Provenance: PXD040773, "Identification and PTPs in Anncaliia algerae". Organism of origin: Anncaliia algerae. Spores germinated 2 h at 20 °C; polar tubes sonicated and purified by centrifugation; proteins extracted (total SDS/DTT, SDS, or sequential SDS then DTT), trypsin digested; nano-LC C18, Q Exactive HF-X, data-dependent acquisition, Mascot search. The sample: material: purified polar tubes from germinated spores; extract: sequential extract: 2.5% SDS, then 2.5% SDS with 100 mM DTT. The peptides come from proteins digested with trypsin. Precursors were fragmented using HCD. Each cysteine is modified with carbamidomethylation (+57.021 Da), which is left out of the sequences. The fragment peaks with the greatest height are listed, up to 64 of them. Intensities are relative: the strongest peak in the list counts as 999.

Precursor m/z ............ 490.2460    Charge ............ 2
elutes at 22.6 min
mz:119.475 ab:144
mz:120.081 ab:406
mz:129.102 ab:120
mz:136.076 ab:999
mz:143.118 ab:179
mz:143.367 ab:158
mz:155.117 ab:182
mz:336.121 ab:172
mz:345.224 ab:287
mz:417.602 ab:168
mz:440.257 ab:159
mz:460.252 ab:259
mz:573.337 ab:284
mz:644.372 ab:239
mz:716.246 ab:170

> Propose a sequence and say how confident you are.
GDYAIDLGR
Probability correct: 99%

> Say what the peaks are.
136.076 -> immonium Y, 345.224 -> y3, 573.337 -> y5, 460.252 -> y4, 644.372 -> y6, 336.121 -> b3

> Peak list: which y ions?
y3, y4, y5 and y6.

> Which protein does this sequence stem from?
Nucleoside diphosphate kinase (H312_03331, A0A059EW63), residues 103 to 111.

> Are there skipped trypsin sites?
No.